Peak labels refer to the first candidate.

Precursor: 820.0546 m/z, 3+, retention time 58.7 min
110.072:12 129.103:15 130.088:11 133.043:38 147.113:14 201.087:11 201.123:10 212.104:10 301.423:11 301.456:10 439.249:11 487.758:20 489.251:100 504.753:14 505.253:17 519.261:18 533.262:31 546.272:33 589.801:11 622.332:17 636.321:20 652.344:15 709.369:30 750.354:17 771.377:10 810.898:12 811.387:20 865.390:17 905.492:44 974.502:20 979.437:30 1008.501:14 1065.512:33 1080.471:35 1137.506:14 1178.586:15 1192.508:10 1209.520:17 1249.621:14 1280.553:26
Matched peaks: y1 +K at 147.113, y5 at 489.251, y6 +F at 636.321, y7 +N at 750.354, y8 +D at 865.390, y9 +N at 979.437, y10 +T at 1080.471, y11 +E at 1209.520, y12 +A at 1280.553, b5 at 622.332, b6 +S at 709.369, b8 +PV at 905.492, b9 +C(+57.02) at 1065.512, b9^2+ at 533.262, b10 +L at 1178.586, b10^2+ at 589.801, b11 +A at 1249.621, y1-H2O at 129.103, y1-NH3 at 130.088, y11-NH3 at 1192.508, b4-H2O at 505.253, AE internal at 201.087, PGG internal at 212.104, imm. H at 110.072, imm. C(cam) at 133.043
Ranking:
1) INTH(+57.02)VSPVC(+57.02)LAETNDNFPGGMK | 0.50
2) (+57.02)-INTHVSPVC(+57.02)LAETNDNFPGGMK | 0.20
Too few site-determining ions to place the modification firmly.
Observed mass: 2457.142 Da

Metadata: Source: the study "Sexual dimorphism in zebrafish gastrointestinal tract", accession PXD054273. Taxon: Danio rerio. The sample: material: gastrointestinal tract. Proteolysis was carried out with trypsin. Data were collected with HCD fragmentation on Q Exactive HF.